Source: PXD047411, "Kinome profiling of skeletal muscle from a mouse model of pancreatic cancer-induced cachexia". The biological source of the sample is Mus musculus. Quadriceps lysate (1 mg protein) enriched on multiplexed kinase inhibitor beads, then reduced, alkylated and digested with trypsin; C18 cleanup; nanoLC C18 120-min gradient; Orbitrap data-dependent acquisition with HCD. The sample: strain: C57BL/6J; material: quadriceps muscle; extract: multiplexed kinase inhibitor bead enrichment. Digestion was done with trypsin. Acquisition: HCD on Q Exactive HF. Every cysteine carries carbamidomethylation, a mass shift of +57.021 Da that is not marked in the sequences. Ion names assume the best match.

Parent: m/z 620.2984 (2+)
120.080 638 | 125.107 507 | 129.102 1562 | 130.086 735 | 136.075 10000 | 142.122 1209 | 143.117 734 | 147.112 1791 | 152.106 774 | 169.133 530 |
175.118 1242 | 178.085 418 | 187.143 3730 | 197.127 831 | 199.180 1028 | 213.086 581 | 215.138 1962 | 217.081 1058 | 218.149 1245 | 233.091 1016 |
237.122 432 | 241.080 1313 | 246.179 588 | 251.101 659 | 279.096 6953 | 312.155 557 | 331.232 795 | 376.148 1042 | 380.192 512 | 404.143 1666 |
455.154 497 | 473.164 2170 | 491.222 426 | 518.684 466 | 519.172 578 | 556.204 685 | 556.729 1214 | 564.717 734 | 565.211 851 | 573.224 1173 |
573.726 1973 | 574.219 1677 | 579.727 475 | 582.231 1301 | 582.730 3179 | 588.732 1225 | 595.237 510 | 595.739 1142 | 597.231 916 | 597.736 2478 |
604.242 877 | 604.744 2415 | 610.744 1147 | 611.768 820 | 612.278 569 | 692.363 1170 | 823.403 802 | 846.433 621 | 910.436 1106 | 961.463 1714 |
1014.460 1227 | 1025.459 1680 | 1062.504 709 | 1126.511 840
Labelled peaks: y1-H2O = 129.10; y1-NH3 = 130.09; y1 = 147.11; a2 = 187.14; b2-H2O = 197.13; b2 = 215.14; y2 = 218.15; b3-H2O = 312.16; y3 = 331.23; y6 = 692.36; y7 = 823.40; y8-CH4SO = 846.43; y8 = 910.44; y9-CH4SO = 961.46; y9 = 1025.46; y10-CH4SO = 1062.50; y10 = 1126.51
Assignment: LTDSMDM(ox)VLAK
Match probability: 0.95
Formula: C51H90N12O19S2
Calculated monoisotopic mass: 1238.5887 Da
Mass error: -5.2 ppm
Share of listed intensity explained: 26%
Cleavages seen: 8 of 10
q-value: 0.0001
Protein: Nebulin (Neb, A0A571BF58)
Position in protein: 2211-2221
Observed mass: 1238.582 Da